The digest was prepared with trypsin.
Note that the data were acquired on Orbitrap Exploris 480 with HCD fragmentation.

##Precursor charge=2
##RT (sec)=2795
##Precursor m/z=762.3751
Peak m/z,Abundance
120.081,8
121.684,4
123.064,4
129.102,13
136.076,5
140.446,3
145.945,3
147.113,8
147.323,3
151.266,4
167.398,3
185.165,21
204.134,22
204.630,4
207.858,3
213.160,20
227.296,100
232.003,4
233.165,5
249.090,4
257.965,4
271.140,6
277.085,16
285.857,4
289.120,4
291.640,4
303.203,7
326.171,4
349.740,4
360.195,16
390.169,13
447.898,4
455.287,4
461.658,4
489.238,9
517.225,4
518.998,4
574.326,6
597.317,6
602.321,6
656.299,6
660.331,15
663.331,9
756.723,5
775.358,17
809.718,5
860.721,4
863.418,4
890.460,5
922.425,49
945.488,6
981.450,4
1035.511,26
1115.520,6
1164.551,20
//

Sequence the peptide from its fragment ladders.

At charge 2+, a precursor m/z of 762.3751 gives a neutral mass of 1522.736 Da.

Series: y; read from: C-terminus; start: water plus a proton (19.018):
y1 147.113: +128.095 = K
y2 204.134: +57.021 = G
y3 303.203: +99.069 = V
y? 660.331: +357.128 = unidentified residues
y? 775.358: +115.027 = D
y? 922.425: +147.067 = F
y? 1035.511: +113.086 = L/I
y? 1164.551: +129.040 = E
Whole peptide (MH+) minus the last y ion: 359.19 = unidentified residues

b series, N-terminal residue first, counted from a proton (1.007):
b2 213.160: +212.153 = maybe L/I + V; order not shown
b3 360.195: +147.035 = M(+15.99)
b4 489.238: +129.043 = E
b5 602.321: +113.083 = L/I

The steps fix <gap 212.153>M[+15.9949]ELFD<gap 357.128>VGK, where a mass stands for residues that they leave open. L stands for leucine or isoleucine, which have the same mass.

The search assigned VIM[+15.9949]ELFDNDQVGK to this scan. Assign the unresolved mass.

- VI: calculated 212.152, observed 212.153
- NDQ: calculated 357.128, observed 357.128
The whole peptide comes to 1522.734 Da, against 1522.736 measured.

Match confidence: very strong, 99%
What each peak is:
mz,ion
120.08,imm(F)
129.10,y1-H2O
147.11,y1
185.17,a2
204.13,y2
213.16,b2
249.09,internal M[+15.9949]E-CO
277.09,internal M[+15.9949]E
303.20,y3
360.20,b3
390.17,internal IM[+15.9949]E
489.24,b4
574.33,a5
602.32,b5
656.30,y11++
660.33,y6
775.36,y7
922.43,y8
1035.51,y9
1164.55,y10